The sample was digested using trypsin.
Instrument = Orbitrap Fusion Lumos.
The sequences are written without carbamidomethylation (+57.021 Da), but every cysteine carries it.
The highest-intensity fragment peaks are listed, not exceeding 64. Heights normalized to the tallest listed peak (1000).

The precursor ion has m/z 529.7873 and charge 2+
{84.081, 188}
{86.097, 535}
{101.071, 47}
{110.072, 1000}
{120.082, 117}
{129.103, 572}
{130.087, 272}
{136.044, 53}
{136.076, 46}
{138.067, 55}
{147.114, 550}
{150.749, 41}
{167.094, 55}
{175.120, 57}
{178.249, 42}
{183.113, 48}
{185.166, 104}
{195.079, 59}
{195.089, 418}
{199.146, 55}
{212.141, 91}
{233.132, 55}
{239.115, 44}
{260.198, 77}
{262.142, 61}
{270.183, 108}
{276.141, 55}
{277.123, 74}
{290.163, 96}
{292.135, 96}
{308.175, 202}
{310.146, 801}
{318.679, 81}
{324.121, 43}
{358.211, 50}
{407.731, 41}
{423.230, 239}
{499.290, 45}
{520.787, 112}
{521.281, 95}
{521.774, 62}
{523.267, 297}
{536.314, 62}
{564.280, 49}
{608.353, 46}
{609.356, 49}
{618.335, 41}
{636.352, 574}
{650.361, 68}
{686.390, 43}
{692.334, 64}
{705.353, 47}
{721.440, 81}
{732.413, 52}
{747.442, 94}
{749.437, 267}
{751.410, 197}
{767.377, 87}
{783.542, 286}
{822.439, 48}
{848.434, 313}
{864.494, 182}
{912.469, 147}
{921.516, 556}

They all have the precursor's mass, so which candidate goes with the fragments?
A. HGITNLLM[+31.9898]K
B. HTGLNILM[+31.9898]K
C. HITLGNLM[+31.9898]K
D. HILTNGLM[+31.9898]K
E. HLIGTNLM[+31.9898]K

HGITNLLM[+31.9898]K, labeled A. The counts of b and y ions that match are 15 for A, 12 for B, 8 for C, 9 for D and 8 for E.

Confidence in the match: 90%
Ion assignments: y1 (147.114) | y2 (310.146) | y3 (423.230) | y4 (536.314) | y5 (650.361) | y6 (751.410) | y7 (864.494) | y8 (921.516) | b2 (195.089) | b3 (308.175) | b5 (523.267) | b6 (636.352) | b6++ (318.679) | b7 (749.437) | b8 (912.469) | y1-H2O (129.103) | y1-NH3 (130.087) | y2-H2O (292.135) | b3-H2O (290.163) | b6-H2O (618.335) | b7-NH3 (732.413) | a2 (167.094) | a6 (608.353) | a7 (721.440) | parent-H2O++ (520.787) | parent-NH3++ (521.281) | internal LM[+31.9898] (277.123) | imm K-NH3 (84.081) | imm L/I (86.097) | imm H (110.072)